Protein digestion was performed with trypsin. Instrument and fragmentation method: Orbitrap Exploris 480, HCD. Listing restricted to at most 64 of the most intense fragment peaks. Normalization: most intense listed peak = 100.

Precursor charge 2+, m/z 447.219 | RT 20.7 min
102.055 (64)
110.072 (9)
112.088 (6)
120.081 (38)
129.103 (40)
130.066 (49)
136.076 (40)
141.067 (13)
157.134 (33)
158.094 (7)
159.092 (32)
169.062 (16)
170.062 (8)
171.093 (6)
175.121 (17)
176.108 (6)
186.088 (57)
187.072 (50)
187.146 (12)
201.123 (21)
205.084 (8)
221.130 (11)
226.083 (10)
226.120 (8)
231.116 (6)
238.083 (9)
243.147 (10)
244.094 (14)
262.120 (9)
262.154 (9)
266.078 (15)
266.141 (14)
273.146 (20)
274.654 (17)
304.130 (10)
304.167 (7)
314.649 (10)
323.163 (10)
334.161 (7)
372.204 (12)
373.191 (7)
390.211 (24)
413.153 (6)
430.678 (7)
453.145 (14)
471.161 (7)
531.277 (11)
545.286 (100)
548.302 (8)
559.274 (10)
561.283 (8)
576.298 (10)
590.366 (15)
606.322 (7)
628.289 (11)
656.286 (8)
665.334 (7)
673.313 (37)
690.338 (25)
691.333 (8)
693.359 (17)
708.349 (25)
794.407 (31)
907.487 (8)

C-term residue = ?
That is arginine (R).

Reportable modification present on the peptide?
No, there is none to report.

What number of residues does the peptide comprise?
It has 7 residues.

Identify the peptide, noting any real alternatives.
- ANYPWSR - fairly high, 90%

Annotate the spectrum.
175.12 is y1, 262.15 is y2, 545.29 is y4, 273.15 is y4(2+), 708.35 is y5, 186.09 is b2, 690.34 is y5-H2O, 691.33 is y5-NH3, 169.06 is b2-NH3, 158.09 is a2, 112.09 is Imm-R-NH3, 136.08 is Imm-Y, 159.09 is Imm-W
Likely also present: ALFTLTSSESKR/3 at m/z 447.25, with 606.32 is y5, 693.36 is y6, 794.41 is y7, 907.49 is y8